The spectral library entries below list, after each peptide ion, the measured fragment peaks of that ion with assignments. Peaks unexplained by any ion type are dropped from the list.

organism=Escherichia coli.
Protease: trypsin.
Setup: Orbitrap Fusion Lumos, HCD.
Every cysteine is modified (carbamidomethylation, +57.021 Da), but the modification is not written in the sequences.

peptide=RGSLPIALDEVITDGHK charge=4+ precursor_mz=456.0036
157.134  9 [internal IA-CO]
183.150  4 [internal LP-CO]
185.129  5 [internal IA]
201.124  2 [internal SL]
211.145  2 [internal LP]
214.130  2 [b2]
217.083  2 [internal TD]
229.119  4 [internal LD]
245.078  6 [internal DE]
256.154  28 [b5^2+]
266.162  2 [y2-H2O]
284.173  5 [y2]
300.157  5 [y8^3+]
301.163  8 [b3]
310.116  6 [internal DGH]
312.696  2 [b6^2+]
335.681  2 [y6^2+]
341.195  9 [y3]
344.147  4 [internal DEV]
348.215  6 [b7^2+]
358.162  4 [internal LDE]
386.253  16 [a4]
399.877  4 [y11^3+]
404.757  1 [b8^2+]
411.164  2 [internal TDGH]
414.247  100 [b4]
429.200  4 [internal ALDE]
438.212  4 [y4-H2O]
440.731  2 [y8-H2O^2+]
449.737  2 [y8^2+]
469.923  17 [y13^3+]
507.250  13 [y9^2+]
510.294  2 [internal PIALD]
511.301  2 [b5]
539.259  2 [y5-H2O]
557.270  23 [y5]
563.793  17 [y10^2+]
590.306  2 [y11-H2O^2+]
596.390  4 [a6]
599.311  48 [y11^2+]
624.385  15 [b6]
639.337  3 [internal PIALDE]
652.344  2 [y6-H2O]
655.853  9 [y12^2+]
670.354  22 [y6]
695.422  8 [b7]
704.380  6 [y13^2+]
704.881  6 [y13^2+ isotope]
769.423  9 [y7]
808.506  1 [b8]
880.454  1 [y8-H2O]
898.466  7 [y8]
1013.493  16 [y9]
1052.576  2 [b10]
1197.615  2 [y11]
Posterior probability: 0.99

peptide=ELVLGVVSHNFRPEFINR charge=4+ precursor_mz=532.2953
157.098  1 [internal GV]
185.165  7 [internal LV-CO]
213.160  4 [internal LV]
215.140  16 [a2]
225.124  5 [b2-H2O]
243.135  9 [b2]
270.182  5 [internal VLG]
324.193  13 [b3-H2O]
342.204  3 [b3]
369.251  1 [internal VLGV]
437.278  4 [b4-H2O]
443.900  3 [y10^3+]
446.996  3 [y15^4+]
447.247  2 [y15^4+ isotope]
471.763  6 [y16^4+]
472.014  8 [y16^4+ isotope]
472.911  5 [y11^3+]
473.245  5 [y11^3+ isotope]
494.299  4 [b5-H2O]
505.934  20 [y12^3+]
527.793  3 [precursor-H2O^4+]
528.043  3 [precursor-NH3^4+]
538.957  9 [y13^3+]
557.964  100 [y14^3+]
593.368  1 [b6-H2O]
595.659  73 [y15^3+]
596.817  5 [y9^2+]
628.682  25 [y16^3+]
665.346  9 [y10^2+]
666.378  1 [y17^3+]
700.352  1 [y11-NH3^2+]
708.863  26 [y11^2+]
749.886  2 [y12-NH3^2+]
758.397  23 [y12^2+]
775.412  2 [y6]
807.931  3 [y13^2+]
827.930  1 [y14-NH3^2+]
836.442  18 [y14^2+]
892.984  3 [y15^2+]
Posterior probability: 0.99